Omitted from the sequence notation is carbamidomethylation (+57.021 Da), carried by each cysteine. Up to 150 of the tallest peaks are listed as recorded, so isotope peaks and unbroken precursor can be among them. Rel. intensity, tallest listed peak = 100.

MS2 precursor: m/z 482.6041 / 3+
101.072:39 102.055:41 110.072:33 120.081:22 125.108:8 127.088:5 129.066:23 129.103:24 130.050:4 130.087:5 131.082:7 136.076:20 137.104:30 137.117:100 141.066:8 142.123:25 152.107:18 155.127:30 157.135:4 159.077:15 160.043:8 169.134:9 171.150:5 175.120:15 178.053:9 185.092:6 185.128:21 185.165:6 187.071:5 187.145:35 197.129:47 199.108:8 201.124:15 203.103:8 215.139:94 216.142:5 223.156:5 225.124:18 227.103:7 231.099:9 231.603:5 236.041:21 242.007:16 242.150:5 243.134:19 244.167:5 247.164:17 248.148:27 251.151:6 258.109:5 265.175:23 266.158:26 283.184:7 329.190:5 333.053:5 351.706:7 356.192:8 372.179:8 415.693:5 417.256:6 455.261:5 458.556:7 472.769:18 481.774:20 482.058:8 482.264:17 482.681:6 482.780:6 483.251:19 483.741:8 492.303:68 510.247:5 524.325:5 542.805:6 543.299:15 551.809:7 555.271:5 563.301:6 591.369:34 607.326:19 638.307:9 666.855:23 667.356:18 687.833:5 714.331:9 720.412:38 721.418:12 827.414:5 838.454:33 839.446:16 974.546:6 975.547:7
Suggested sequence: LTEQK(+8)GEQQIQK(+8)
Probability: 0.99
Theoretical neutral mass: 1444.7857 Da
Explained intensity: 39%
Cleavages seen: 8 of 11
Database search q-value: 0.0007
Fragment ions: {"101.072": "immonium Q", "102.055": "immonium E", "137.117": "y_1-H2O", "155.127": "y_1", "187.145": "a_2", "197.129": "b_2-H2O", "215.139": "b_2", "216.142": "b_2+i", "265.175": "y_2-H2O", "266.158": "y_2-NH3", "283.184": "y_2", "524.325": "y_4", "542.805": "y_9-H2O^2", "543.299": "y_9-NH3^2", "551.809": "y_9^2", "607.326": "y_10-H2O^2", "666.855": "y_11^2", "667.356": "y_11^2+i", "838.454": "y_7", "974.546": "y_8", "975.547": "y_8+i"}

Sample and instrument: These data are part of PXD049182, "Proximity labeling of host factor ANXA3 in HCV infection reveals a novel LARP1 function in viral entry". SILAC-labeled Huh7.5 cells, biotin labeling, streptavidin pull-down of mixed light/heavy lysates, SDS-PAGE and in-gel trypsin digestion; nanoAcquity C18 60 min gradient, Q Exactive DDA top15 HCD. Recorded for this sample: organism: Homo sapiens; hepatitis C virus; strain: Huh7.5; material: cell lysate streptavidin pull-down; extract: biotinylated proteins, streptavidin enrichment, in-gel trypsin digest. Proteolysis: trypsin. Acquired on Q Exactive with HCD.